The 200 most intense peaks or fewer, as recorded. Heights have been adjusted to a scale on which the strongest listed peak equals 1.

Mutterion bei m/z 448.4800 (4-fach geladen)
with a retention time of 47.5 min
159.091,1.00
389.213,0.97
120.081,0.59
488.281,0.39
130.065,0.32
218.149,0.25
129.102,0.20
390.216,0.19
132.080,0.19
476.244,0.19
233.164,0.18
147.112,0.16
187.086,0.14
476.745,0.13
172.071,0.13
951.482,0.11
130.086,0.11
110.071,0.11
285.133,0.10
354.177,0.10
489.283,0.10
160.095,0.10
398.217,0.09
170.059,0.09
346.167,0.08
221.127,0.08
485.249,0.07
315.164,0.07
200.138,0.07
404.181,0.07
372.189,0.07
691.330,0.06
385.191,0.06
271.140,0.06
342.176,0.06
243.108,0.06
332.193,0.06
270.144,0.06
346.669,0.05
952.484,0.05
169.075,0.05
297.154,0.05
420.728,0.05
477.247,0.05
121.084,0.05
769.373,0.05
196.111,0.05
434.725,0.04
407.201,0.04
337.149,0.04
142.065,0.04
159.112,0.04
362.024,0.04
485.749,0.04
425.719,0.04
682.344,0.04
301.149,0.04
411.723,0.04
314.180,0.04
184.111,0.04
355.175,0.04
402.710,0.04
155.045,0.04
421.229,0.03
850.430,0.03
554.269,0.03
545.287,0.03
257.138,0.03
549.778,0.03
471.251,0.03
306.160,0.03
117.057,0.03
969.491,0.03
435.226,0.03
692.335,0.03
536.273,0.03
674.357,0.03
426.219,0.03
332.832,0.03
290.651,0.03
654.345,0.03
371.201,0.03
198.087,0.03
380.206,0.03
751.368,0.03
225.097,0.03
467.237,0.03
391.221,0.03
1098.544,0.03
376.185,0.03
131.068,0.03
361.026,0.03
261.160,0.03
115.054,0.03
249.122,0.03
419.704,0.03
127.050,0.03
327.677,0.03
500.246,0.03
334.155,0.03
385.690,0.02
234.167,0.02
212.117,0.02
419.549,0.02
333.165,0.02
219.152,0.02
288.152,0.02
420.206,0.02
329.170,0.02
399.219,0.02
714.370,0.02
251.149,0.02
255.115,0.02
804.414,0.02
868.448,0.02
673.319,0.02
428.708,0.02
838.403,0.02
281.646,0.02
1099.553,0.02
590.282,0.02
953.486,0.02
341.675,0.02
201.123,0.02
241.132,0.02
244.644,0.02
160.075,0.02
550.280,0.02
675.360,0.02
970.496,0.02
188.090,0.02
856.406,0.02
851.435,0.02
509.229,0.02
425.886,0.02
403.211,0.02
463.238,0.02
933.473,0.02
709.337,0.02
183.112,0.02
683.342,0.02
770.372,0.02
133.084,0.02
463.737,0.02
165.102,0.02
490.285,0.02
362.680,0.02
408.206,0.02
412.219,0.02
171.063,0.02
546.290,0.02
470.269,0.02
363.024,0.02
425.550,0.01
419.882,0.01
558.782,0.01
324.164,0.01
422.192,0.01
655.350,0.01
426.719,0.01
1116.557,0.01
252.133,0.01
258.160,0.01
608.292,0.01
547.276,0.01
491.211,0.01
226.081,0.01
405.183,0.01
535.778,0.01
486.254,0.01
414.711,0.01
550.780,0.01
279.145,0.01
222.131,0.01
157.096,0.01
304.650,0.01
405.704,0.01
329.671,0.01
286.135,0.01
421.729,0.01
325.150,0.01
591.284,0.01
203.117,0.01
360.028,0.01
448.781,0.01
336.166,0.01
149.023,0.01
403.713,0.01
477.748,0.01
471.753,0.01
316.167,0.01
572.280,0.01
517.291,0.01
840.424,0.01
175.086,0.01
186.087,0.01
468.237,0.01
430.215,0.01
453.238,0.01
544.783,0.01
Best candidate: FLHFHSVTFWVGNAK as its M+1 isotope, 0.90
Calculated mass: 1788.9100 Da
Explained intensity: 70%
Bond coverage: 13 of 14
From protein: 4-hydroxyphenylpyruvate dioxygenase (HPD, P32754)
Precursor neutral mass: 1789.891 Da (M+1 peak)
Order not shown by the fragments: F1-L2
Marked peaks: [(110.071, "Imm-H"), (120.081, "Imm-F"), (121.084, "Imm-F 13C"), (129.102, "y1-H2O"), (130.086, "y1-NH3"), (147.112, "y1"), (157.096, "int(VG)"), (159.091, "Imm-W"), (160.095, "Imm-W 13C"), (172.071, "int(GN)"), (186.087, "int(NA)"), (200.138, "y2-H2O"), (201.123, "y2-NH3"), (218.149, "y2"), (219.152, "y2 13C"), (221.127, "int(TF-CO)"), (222.131, "int(TF-CO) 13C"), (225.097, "int(HS)"), (233.164, "a2"), (234.167, "a2 13C"), (243.108, "int(GNA)"), (244.644, "y5 2+"), (249.122, "int(TF)"), (251.149, "int(LH)"), (257.138, "int(HF-CO)"), (261.160, "b2"), (271.140, "int(VGN)"), (285.133, "int(HF)"), (286.135, "int(HF) 13C"), (306.160, "int(FW-CO)"), (314.180, "y3-H2O"), (315.164, "y3-NH3"), (316.167, "y3-NH3 13C"), (324.164, "int(HSV)"), (329.170, "y6-NH3 2+"), (329.671, "y6-NH3 2+ 13C"), (332.193, "y3"), (334.155, "int(FW)"), (341.675, "b5 2+"), (342.176, "int(VGNA)"), (371.201, "y4-H2O"), (372.189, "y4-NH3"), (376.185, "b6-H2O 2+"), (380.206, "b3-H2O"), (385.191, "b6 2+"), (385.690, "b6 2+ 13C"), (389.213, "y4"), (390.216, "y4 13C"), (391.221, "y4 13C2"), (398.217, "b3"), (399.219, "b3 13C"), (422.192, "int(HFH)"), (425.719, "b7-H2O 2+"), (426.219, "b7-H2O 2+ 13C"), (426.719, "b7-H2O 2+ 13C2"), (434.725, "b7 2+"), (435.226, "b7 2+ 13C"), (471.251, "y5-NH3"), (476.244, "b8-H2O 2+"), (476.745, "b8-H2O 2+ 13C"), (477.247, "b8-H2O 2+ 13C2"), (477.748, "b8-H2O 2+ 13C3"), (485.249, "b8 2+"), (485.749, "b8 2+ 13C"), (486.254, "b8 2+ 13C2"), (488.281, "y5"), (489.283, "y5 13C"), (490.285, "y5 13C2"), (517.291, "a4"), (545.287, "b4"), (546.290, "b4 13C"), (549.778, "b9-H2O 2+"), (550.280, "b9-H2O 2+ 13C"), (550.780, "b9-H2O 2+ 13C2"), (558.782, "b9 2+"), (654.345, "a5"), (655.350, "a5 13C"), (674.357, "y6"), (675.360, "y6 13C"), (682.344, "b5"), (683.342, "b5 13C"), (751.368, "b6-H2O"), (769.373, "b6"), (770.372, "b6 13C"), (850.430, "b7-H2O"), (851.435, "b7-H2O 13C"), (868.448, "b7"), (951.482, "b8-H2O"), (952.484, "b8-H2O 13C"), (953.486, "b8-H2O 13C2"), (969.491, "b8"), (970.496, "b8 13C"), (1098.544, "b9-H2O"), (1099.553, "b9-H2O 13C"), (1116.557, "b9")]

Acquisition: This sample is of Homo sapiens origin. Digestion enzyme: trypsin. Fragmentation | HCD.